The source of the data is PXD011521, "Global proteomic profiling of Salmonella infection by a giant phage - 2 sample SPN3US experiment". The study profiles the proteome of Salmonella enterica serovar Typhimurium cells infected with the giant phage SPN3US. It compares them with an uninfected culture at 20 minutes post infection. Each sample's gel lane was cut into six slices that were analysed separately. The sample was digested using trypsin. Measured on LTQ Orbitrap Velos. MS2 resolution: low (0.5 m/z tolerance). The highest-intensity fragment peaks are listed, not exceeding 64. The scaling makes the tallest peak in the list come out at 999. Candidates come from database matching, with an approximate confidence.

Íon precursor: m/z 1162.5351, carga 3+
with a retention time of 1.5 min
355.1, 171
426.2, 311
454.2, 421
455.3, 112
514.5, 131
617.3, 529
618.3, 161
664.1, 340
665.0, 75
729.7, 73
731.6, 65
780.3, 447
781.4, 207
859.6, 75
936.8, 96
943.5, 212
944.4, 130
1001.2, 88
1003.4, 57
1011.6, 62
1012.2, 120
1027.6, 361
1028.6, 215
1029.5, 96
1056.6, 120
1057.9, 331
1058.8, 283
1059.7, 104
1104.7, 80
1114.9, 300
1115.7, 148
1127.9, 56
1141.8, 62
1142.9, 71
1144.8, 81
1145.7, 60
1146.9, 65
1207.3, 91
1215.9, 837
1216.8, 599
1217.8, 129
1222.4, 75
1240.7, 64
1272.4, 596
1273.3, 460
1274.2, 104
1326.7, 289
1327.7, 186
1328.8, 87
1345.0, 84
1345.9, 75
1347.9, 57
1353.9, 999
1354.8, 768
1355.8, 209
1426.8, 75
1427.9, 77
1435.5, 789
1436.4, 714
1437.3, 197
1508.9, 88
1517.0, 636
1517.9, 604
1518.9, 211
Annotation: y(6) = 731.6, y(8) = 859.6, y(10) = 1027.6, y(10)++ = 514.5, y(13) = 1326.7, y(13)++ = 664.1, y(17)++ = 936.8, y(18)++ = 1001.2, y(19)++ = 1057.9, y(20)++ = 1114.9, y(22)++ = 1215.9, y(23)++ = 1272.4, y(24)++ = 1353.9, y(25)++ = 1435.5, y(26)++ = 1517.0, y(26)+++ = 1011.6, b(3) = 355.1, b(4) = 454.2, b(5) = 617.3, b(6) = 780.3, b(7) = 943.5, b(8) = 1056.6, b(10)-H2O = 1240.7, a(4) = 426.2, b(4) 13C = 455.3, b(5) 13C = 618.3, b(6) 13C = 781.4, b(7) 13C = 944.4, y(10) 13C = 1028.6, y(13) 13C = 1327.7
Candidates:
  [-17.0265]-QENVYYYITTLNENYHMPAMPAGAEEGIRK (99%)
Modified residues: cyclisation to pyroglutamate on the N-terminus
Elemental formula: C155H229N39O49S2
Calculated monoisotopic mass: 3484.6068 Da
Precursor error: -6.7 ppm
Intensity explained: 60%
Bonds covered: 14 of 29
Neutral mass: 3484.583 Da